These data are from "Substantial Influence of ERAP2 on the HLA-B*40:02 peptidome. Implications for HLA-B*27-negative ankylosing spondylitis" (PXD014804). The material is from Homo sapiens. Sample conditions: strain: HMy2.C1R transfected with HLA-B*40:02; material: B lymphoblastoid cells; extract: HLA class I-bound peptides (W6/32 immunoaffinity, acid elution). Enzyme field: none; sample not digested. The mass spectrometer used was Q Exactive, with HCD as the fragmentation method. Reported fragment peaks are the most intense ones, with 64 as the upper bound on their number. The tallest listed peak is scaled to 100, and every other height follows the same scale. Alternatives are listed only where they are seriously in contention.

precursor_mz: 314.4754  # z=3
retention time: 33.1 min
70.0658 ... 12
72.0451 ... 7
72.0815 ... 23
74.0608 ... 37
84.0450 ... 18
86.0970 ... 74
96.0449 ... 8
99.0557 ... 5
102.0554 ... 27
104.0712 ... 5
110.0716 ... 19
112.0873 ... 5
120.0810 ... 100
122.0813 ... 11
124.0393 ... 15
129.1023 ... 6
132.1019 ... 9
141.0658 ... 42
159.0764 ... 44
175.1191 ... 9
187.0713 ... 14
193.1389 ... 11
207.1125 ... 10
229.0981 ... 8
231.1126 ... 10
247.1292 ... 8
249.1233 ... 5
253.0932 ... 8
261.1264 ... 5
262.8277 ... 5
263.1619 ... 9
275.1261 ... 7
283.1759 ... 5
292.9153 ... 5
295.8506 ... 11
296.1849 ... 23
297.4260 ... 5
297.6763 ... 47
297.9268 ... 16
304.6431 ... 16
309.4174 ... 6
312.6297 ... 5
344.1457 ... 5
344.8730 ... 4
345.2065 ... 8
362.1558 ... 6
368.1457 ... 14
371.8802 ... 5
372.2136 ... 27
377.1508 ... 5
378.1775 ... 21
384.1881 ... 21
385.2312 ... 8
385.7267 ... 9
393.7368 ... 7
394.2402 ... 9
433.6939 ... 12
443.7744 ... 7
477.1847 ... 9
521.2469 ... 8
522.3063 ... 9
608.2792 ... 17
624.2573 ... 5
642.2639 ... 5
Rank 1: GEFSHHDL
Confidence: 0.99
Calculated mass: 940.4039 Da | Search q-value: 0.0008 | From protein: Nuclear pore complex protein Nup107 (NUP107, P57740) | Taxon: Homo sapiens | Observed mass: 940.404 Da
Annotated peaks:
imm(E-H2O)	84.0450
imm(L/I)	86.0970
imm(E)	102.0554
imm(H)	110.0716
imm(F)	120.0810
y(1)	132.1019
a(2)	159.0764
b(2)	187.0713
y(2)	247.1292
y(4) 2+	261.1264
y(5) 2+	304.6431
internal-SHH-H2O	344.1457
internal-SHH	362.1558
y(6) 2+	378.1775
y(3)	384.1881
y(7)-H2O 2+	433.6939
internal-SHHD	477.1847
y(4)	521.2469
y(5)	608.2792